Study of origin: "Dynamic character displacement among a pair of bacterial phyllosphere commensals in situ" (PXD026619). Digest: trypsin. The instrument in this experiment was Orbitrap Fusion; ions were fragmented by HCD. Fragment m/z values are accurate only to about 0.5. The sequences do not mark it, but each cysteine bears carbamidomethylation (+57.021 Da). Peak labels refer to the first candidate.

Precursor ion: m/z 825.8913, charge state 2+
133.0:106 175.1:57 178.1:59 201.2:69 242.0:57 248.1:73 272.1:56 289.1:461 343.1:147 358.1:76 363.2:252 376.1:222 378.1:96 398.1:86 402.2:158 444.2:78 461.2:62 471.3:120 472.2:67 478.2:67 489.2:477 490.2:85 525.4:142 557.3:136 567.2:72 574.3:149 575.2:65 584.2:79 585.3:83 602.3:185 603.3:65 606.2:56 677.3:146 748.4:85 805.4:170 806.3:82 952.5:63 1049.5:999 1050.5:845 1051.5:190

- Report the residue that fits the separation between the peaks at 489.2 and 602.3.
  With a residue mass of 113.1, leucine or isoleucine (L/I) matches the gap of 113.1.

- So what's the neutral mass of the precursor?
  1649.768 Da, where the mass equals 2 times (m/z − 1.00728).

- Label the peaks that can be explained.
  175.1 → y1
363.2 → y3
478.2 → y4
606.2 → y5
677.3 → y6
748.4 → y7
805.4 → y8
952.5 → y9
1049.5 → y10
525.4 → y10++
201.2 → b2
489.2 → b4
602.3 → b5
289.1 → y2-NH3
343.1 → b3-H2O
471.3 → b4-H2O
584.2 → b5-H2O
585.3 → b5-NH3
574.3 → a5
490.2 → b4 isotope
603.3 → b5 isotope
806.3 → y8 isotope
1050.5 → y10 isotope

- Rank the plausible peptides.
  LSCQLPFGAAQDGMR, confident

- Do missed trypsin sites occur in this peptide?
  No missed sites.

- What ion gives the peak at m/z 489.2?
  That peak, m/z 489.2, is b4: the first 4 residues (LSCQ), charge 1+.